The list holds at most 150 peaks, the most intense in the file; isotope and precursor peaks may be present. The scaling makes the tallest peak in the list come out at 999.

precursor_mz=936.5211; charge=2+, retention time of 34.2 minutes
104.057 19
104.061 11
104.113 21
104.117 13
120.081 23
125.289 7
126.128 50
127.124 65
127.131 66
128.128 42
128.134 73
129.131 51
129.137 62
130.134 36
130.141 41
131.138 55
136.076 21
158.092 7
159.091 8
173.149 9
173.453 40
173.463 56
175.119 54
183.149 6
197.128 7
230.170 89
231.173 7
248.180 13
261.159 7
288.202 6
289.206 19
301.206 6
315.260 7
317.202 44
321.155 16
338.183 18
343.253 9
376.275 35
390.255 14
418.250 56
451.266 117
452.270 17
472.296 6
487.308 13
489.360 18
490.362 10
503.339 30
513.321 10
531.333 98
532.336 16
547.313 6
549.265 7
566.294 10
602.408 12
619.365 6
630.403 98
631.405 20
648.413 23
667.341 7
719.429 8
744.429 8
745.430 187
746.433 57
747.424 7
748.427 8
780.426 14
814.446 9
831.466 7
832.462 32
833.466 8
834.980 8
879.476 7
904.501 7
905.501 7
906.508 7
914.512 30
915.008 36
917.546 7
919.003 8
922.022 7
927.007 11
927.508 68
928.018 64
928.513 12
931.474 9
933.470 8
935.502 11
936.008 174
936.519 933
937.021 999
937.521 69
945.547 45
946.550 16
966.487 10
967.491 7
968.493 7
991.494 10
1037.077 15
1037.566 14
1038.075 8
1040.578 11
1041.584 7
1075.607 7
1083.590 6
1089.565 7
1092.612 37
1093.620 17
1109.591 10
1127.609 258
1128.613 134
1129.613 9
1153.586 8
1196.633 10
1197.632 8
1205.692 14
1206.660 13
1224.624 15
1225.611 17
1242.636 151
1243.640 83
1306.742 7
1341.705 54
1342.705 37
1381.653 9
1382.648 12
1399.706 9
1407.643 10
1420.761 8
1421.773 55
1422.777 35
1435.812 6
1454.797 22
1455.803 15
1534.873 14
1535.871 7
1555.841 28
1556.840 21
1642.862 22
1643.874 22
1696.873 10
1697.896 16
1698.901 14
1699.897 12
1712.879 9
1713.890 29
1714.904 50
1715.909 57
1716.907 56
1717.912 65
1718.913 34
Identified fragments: y1 +R = 175.119, y2 +Y = 338.183, y3 +L = 451.266, y4 +D = 566.294, y5 +T = 667.341, y6 +L = 780.426, y8 +LF = 1040.578, y9 +S = 1127.609, y10 +N[Deamidated] = 1242.636, y11 +V = 1341.705, y12 +L = 1454.797, y13 +T = 1555.841, b1 +[TMT6plex]-S = 317.202, b2 +T = 418.250, b3 +L = 531.333, b4 +V = 630.403, b5 +N[Deamidated] = 745.430, b6 +S = 832.462, b7 +L = 945.547, b8 +F = 1092.612, b9 +L = 1205.692, b10 +T = 1306.742, b11 +D = 1421.773, y1-NH3 = 158.092, y2-NH3 = 321.155, y4-NH3 = 549.265, y9-H2O = 1109.591, y10-H2O = 1224.624, y10-NH3 = 1225.611, b3-H2O = 513.321, b6-H2O = 814.446, a1 = 289.206, a2 = 390.255, a3 = 503.339, a4 = 602.408, a7 = 917.546, precursor²⁺ = 936.519, int. LF = 261.159, Imm-F = 120.081, Imm-Y = 136.076, intact tag = 230.170, reporter ion = 126.128, reporter ion = 127.124, reporter ion = 127.131, reporter ion = 128.128, reporter ion = 128.134, reporter ion = 129.131, reporter ion = 129.137, reporter ion = 130.134, reporter ion = 130.141, reporter ion = 131.138, intact tag M+1 = 231.173, y3 M+1 = 452.270, b3 M+1 = 532.336, b4 M+1 = 631.405, b5 M+1 = 746.433, b6 M+1 = 833.466, precursor²⁺ M+1 = 937.021, precursor²⁺ M+2 = 937.521, b7 M+1 = 946.550, y8 M+1 = 1041.584, b8 M+1 = 1093.620, y9 M+1 = 1128.613, y9 M+2 = 1129.613, y10 M+1 = 1243.640, y11 M+1 = 1342.705, b11 M+1 = 1422.777, y12 M+1 = 1455.803, y13 M+1 = 1556.840
Proposed peptides: {"[TMT6plex]-STLVN[Deamidated]SLFLTDLYR": "99%"}
Modifications: a TMT 6/10/11-plex tag on the N-terminus and deamidation on N5
Mass error: +1.8 ppm
Intensity explained: 76%
Bond coverage: 13 of 13
Taxon: Homo sapiens

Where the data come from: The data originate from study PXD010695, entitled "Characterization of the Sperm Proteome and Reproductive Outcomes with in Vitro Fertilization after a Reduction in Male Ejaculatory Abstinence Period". Sampled organism(s): Homo sapiens. Sample details: material: sperm from semen; clinical group: normal. Proteolysis: trypsin. Which instrument and fragmentation? Orbitrap Fusion and HCD.